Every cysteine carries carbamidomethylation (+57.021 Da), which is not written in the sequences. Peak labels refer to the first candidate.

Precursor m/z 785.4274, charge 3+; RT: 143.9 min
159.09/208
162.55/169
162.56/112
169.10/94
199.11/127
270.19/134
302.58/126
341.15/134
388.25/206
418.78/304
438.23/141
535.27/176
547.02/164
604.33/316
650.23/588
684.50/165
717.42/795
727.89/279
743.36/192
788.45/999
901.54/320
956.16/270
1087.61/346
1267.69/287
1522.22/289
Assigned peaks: 388.25 is y4, 717.42 is y7 +VSE[Methyl], 788.45 is y8 +A, 901.54 is y9 +L, 1087.61 is y10 +W, 270.19 is b2 +LR, 535.27 is b10++, 1267.69 is b12 +VV, 199.11 is internal-TP, 159.09 is immonium W
Likeliest peptide: LRTPEQGADTVVWLAVSE[Methyl]AAVK
Confidence in the match: 30%
Measured neutral mass: 2353.260 Da

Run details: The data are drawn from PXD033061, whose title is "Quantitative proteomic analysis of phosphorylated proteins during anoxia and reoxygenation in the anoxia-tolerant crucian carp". The sample originates from Carassius carassius. Recorded for this sample: material: brain; extract: phosphopeptides (TiO2 enrichment). Proteins were digested with trypsin. Recorded on Q Exactive.